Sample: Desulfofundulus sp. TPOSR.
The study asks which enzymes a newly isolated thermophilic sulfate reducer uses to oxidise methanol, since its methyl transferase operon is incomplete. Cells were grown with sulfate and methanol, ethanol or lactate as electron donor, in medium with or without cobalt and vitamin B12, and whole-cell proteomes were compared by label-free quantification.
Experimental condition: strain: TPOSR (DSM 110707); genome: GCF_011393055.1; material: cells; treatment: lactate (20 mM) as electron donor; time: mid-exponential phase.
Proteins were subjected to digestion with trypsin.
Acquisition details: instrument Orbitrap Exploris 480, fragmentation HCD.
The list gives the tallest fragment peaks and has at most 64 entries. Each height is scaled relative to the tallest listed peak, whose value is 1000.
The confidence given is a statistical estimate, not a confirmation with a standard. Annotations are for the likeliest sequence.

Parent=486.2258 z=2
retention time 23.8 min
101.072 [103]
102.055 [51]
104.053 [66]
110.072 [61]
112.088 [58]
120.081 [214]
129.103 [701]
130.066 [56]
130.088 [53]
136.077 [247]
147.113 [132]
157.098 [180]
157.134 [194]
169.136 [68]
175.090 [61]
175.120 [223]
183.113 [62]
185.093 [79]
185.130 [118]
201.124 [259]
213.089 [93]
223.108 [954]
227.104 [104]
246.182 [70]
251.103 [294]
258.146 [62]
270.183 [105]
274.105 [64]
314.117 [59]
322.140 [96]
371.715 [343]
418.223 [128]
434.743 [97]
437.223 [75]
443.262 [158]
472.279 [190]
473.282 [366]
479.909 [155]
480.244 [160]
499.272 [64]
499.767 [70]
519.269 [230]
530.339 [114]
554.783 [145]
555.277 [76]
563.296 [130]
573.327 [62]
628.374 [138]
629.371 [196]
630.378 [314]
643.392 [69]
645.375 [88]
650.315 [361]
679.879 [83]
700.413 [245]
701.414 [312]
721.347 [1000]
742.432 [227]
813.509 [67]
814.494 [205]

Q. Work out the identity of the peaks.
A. 721.347: y6 | 223.108: a2 | 650.315: y5 | 251.103: b2 | 136.077: immonium Y | 519.269: y4 | 175.120: y1 | 418.223: y3 | 322.140: b3 | 104.053: immonium M | 112.088: immonium R-NH3

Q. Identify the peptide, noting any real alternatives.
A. SYAMTGWR (prob. 99%)

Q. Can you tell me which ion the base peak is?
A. The peak at m/z 721.347 comes from y6, that is, the last 6 residues (AMTGWR), charge 1+.

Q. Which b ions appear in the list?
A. b2 and b3.